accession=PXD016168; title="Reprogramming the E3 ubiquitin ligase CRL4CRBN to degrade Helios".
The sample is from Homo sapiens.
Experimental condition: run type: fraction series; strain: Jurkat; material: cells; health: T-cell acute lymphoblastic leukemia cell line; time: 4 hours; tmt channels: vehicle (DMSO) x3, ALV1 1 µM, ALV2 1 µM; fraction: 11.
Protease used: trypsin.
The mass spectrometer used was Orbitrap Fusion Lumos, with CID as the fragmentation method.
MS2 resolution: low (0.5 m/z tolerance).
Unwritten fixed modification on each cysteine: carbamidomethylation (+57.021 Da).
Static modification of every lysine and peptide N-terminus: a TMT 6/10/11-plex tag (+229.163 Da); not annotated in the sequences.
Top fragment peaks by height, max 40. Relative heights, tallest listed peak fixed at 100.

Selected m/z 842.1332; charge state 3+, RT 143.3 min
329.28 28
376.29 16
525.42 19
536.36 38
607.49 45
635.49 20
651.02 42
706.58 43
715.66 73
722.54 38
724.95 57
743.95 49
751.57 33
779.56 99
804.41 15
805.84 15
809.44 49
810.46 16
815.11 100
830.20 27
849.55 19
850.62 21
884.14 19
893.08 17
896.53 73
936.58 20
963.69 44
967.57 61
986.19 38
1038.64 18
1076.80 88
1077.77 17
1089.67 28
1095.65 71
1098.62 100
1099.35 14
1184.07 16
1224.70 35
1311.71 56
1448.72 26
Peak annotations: [(329.28, "b1"), (376.29, "y1"), (525.42, "b3"), (536.36, "y2"), (607.49, "b9^2+"), (635.49, "y3"), (651.02, "b10^2+"), (706.58, "b11-H2O^2+"), (715.66, "b11^2+"), (722.54, "y4"), (724.95, "y12^2+"), (743.95, "b12^2+"), (751.57, "b5"), (779.56, "b13^2+"), (809.44, "y5"), (810.46, "y5 iso1"), (815.11, "b14^2+"), (849.55, "b15-H2O^2+"), (850.62, "b6"), (893.08, "b16-H2O^2+"), (896.53, "y6"), (936.58, "b17-H2O^2+"), (963.69, "b7"), (967.57, "y7"), (986.19, "b18-H2O^2+"), (1038.64, "y8"), (1076.80, "b8"), (1077.77, "b8 iso1"), (1089.67, "y19-H2O^2+"), (1095.65, "y9"), (1098.62, "y19^2+"), (1224.70, "y10"), (1311.71, "y11"), (1448.72, "y12")]
Potential peptides:
- VPVPEVLLHSEGAASSSVCK (very strong)
Elemental formula: C105[13C]8H188N26[15N]2O34S; Matched intensity: 93%; Backbone bonds with an ion: 17 of 19; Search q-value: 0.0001; Neutral mass: 2523.378 Da; Order taken from the database: P2-V3, P4-E5